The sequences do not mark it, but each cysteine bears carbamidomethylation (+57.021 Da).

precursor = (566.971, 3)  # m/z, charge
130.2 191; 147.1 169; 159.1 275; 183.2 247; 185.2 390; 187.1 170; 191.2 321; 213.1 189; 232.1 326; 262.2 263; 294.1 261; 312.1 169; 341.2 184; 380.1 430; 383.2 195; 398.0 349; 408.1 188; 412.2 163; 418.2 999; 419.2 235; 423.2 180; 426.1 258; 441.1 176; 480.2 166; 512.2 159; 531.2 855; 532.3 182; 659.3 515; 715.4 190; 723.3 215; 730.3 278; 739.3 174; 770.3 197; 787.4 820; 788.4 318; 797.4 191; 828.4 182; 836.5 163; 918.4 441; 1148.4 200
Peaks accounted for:
232.1 y2 +GR
418.2 y3 +W
531.2 y4 +I
659.3 y5 +Q
730.3 y6 +A
787.4 y7 +G
918.4 y8 +M
1148.4 y10 +TE
213.1 b2 +VI
341.2 b3 +Q
770.3 y7-17
185.2 a2
512.2 b10-18^2 or b10-17^2
159.1 imm. W
419.2 y3 M+1
532.3 y4 M+1
788.4 y7 M+1
Best hit: VIQPLTEMGAQIWGR
ID confidence: secure, 99%
Share of listed intensity explained: 57%
Backbone bonds with an ion: 10 of 14
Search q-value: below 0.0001
Protein match: 3-phosphoshikimate 1-carboxyvinyltransferase (aroA, Q10VA4)
Species: Trichodesmium erythraeum
Neutral mass: 1697.891 Da

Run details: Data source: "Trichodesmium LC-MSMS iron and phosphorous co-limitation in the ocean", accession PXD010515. The sample was prepared from Trichodesmium erythraeum IMS101. Digestion was done with trypsin. Acquisition was done on Orbitrap Fusion. The fragment scans are low resolution (about ±0.5 m/z).